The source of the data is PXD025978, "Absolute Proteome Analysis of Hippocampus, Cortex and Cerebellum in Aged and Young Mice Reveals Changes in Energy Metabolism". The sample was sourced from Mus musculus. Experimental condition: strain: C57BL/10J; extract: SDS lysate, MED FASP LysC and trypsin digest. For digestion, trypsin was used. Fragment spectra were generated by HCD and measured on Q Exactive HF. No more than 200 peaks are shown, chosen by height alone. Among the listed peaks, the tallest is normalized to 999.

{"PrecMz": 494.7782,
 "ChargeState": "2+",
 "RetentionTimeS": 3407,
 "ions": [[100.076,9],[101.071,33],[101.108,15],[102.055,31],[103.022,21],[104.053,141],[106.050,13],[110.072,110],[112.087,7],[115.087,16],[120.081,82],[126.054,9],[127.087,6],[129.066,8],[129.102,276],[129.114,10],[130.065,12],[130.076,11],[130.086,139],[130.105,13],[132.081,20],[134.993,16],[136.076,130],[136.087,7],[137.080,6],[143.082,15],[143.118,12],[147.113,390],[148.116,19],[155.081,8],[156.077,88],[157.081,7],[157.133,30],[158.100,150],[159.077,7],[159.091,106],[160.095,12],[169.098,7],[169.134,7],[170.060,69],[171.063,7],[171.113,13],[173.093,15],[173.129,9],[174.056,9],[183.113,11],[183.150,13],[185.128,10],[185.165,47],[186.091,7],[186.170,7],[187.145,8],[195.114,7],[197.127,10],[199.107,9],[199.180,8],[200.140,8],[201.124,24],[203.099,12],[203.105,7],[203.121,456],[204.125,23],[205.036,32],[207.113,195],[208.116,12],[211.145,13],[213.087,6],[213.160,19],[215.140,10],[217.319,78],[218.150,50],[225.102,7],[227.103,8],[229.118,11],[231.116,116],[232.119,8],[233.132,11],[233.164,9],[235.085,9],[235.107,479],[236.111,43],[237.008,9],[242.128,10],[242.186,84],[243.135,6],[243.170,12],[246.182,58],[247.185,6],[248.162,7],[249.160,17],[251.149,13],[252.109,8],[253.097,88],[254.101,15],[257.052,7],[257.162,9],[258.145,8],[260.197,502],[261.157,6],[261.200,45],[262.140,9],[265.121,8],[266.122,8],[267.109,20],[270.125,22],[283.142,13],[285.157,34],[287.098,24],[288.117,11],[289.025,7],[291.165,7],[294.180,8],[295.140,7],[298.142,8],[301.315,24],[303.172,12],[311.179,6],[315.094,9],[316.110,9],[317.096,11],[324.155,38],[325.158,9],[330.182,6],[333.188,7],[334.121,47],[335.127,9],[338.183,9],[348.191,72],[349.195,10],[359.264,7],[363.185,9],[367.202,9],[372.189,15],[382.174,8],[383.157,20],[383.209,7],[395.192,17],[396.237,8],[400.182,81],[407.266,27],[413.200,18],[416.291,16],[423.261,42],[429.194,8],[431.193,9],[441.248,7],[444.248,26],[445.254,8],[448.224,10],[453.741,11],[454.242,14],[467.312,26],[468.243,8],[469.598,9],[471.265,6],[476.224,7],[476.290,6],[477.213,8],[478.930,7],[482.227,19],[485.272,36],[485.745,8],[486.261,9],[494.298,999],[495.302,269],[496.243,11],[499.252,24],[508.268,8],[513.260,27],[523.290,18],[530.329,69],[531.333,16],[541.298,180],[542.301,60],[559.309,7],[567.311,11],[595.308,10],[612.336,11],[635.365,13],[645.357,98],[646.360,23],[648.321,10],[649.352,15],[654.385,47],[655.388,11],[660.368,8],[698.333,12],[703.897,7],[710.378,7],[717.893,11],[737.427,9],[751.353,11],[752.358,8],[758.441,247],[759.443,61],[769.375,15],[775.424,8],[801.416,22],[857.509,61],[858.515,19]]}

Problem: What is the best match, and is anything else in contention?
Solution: MVIDNGIVK
Estimated confidence: 0.99

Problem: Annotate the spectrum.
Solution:
m/z 101.108: imm. K
m/z 104.053: imm. M
m/z 129.102: y1-H2O
m/z 130.086: y1-NH3
m/z 147.113: y1
m/z 148.116: y1 iso1
m/z 203.121: a2
m/z 204.125: a2 iso1
m/z 231.116: b2
m/z 232.119: b2 iso1
m/z 246.182: y2
m/z 247.185: y2 iso1
m/z 285.157: internal NGI
m/z 287.098: internal DNG
m/z 359.264: y3
m/z 400.182: internal IDNG
m/z 416.291: y4
m/z 486.261: prec-NH3²⁺
m/z 530.329: y5
m/z 531.333: y5 iso1
m/z 645.357: y6
m/z 646.360: y6 iso1
m/z 758.441: y7
m/z 759.443: y7 iso1
m/z 857.509: y8
m/z 858.515: y8 iso1